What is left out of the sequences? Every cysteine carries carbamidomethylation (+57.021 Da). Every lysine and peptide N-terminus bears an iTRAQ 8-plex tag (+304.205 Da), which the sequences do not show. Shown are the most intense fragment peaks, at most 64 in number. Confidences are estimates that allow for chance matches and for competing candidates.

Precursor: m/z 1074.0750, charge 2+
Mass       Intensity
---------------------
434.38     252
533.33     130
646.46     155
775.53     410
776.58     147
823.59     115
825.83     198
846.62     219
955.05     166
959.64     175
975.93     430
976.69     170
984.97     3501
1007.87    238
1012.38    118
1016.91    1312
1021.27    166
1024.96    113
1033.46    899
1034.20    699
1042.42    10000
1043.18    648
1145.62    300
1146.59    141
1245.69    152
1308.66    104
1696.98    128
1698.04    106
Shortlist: {"EVLEALGEVM(+15.99)VNRPRD": "99%"}
PTMs: oxidation on M10
Chemical formula: C84[13C]7H155N26[15N]O30S
Precursor mass error: -0.2 ppm
Share of listed intensity explained: 16%
Bond coverage: 8 of 15
Annotation: {"434.38": "b(1)", "646.46": "b(3)", "775.53": "b(4)", "776.58": "b(4) M+1", "846.62": "b(5)", "959.64": "b(6)", "1007.87": "b(15)++", "1016.91": "b(7)", "1145.62": "b(8)", "1146.59": "b(8) M+1"}

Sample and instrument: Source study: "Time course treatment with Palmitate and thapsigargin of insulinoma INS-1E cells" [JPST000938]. Species sampled: Rattus rattus. Sample details: material: INS-1E insulinoma cells; strain: INS-1E. For digestion, trypsin was used. Instrument: LTQ Orbitrap Velos (fragmentation by CID). Fragment tolerance: 0.5 m/z.